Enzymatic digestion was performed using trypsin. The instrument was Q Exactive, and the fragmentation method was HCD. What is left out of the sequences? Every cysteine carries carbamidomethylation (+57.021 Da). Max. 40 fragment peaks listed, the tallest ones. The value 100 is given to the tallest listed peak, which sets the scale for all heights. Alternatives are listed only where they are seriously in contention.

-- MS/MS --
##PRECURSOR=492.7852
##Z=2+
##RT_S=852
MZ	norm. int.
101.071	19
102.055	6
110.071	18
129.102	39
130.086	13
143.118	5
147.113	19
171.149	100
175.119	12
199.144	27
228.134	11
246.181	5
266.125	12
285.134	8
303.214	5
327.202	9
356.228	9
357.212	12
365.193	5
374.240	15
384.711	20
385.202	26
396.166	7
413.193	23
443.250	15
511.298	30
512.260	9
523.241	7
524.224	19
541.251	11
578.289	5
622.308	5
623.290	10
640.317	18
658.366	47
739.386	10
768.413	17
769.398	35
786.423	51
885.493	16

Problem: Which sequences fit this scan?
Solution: VVQFHQVK (firm, 99%)

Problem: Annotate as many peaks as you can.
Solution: 101.071 = imm. Q | 110.071 = imm. H | 129.102 = y1-H2O | 130.086 = y1-NH3 | 147.113 = y1 | 171.149 = a2 | 199.144 = b2 | 228.134 = VQ internal | 246.181 = y2 | 266.125 = HQ internal | 285.134 = FH internal | 327.202 = b3 | 356.228 = y3-H2O | 357.212 = y3-NH3 | 365.193 = HQV internal | 374.240 = y3 | 385.202 = y6-NH3²⁺ | 413.193 = QFH internal | 443.250 = y7²⁺ | 511.298 = y4 | 512.260 = VQFH internal | 541.251 = QFHQ internal | 658.366 = y5 | 739.386 = b6 | 769.398 = y6-NH3 | 786.423 = y6 | 885.493 = y7

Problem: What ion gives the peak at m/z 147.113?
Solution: Peak m/z 147.113 -> y1: the last residue (K), charge 1+.

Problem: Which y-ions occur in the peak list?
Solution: y1, y2, y3, y4, y5, y6 and y7.